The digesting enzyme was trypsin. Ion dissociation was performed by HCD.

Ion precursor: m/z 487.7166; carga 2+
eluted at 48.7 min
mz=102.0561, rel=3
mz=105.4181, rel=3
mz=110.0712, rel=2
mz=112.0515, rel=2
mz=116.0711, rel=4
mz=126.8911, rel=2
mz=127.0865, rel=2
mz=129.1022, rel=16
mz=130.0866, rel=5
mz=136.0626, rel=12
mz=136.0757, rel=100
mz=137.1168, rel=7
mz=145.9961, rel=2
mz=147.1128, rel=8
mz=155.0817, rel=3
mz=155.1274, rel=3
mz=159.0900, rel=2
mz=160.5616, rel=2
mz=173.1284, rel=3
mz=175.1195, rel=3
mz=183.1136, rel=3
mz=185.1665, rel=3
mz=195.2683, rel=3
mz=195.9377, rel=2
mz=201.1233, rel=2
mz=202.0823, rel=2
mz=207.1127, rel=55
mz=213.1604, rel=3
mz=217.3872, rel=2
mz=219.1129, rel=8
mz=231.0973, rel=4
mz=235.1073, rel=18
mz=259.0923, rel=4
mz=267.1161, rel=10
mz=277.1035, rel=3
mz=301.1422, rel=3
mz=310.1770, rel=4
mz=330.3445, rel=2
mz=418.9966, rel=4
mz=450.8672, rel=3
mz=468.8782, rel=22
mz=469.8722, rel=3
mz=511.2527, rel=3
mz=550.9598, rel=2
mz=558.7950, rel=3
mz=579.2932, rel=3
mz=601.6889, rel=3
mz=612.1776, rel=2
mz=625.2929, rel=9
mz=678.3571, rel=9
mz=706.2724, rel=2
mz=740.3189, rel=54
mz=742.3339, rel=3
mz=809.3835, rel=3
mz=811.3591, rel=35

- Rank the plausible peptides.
  YAN(+0.98)NSNYK (very high, 98%)

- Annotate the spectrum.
    129.1022 y1-H2O
  130.0866 y1-NH3
  136.0757 Imm-Y
  147.1128 y1
  202.0823 internal NS
  207.1127 a2
  235.1073 b2
  310.1770 y2
  511.2527 y4
  625.2929 y5
  740.3189 y6
  811.3591 y7

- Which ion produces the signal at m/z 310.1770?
  Identity of m/z 310.1770: y2 - the last 2 residues (YK), charge 1+.

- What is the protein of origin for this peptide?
  Protein mago nashi homolog 2 (MAGOHB, Q96A72), residues 36 to 43; number of other genes with the same peptide: 1.

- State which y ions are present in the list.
  y1, y2, y4, y5, y6 and y7.

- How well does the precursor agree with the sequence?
  The calculated m/z equals 487.7143; accordingly, the error equals +4.6 ppm.